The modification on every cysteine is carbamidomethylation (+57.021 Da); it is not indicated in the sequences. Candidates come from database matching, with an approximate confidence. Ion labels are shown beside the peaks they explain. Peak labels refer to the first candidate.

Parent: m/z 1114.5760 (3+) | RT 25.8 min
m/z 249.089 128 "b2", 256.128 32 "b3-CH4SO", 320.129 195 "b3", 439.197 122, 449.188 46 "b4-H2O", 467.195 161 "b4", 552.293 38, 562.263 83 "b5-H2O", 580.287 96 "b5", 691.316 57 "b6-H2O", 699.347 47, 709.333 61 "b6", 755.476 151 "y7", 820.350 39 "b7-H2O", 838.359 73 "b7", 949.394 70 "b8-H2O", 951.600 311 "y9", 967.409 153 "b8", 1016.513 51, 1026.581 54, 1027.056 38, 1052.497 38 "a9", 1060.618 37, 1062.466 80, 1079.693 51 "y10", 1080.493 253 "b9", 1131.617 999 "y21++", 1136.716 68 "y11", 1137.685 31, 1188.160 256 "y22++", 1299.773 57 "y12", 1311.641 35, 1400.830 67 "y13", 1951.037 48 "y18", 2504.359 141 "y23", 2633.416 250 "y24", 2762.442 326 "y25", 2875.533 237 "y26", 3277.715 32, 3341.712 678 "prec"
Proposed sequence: TM(+15.99)AFLEEELPITACGVYTYGKPVPGLVTLR
Confidence in the match: firm
PTMs: oxidation on M2
Chemical formula: C152H241N35O45S2
Theoretical neutral mass: 3340.7087 Da
Error: -0.8 ppm
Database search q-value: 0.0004
Measured neutral mass: 3340.706 Da

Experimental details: Digestion was done with trypsin. Instrument = TripleTOF 5600.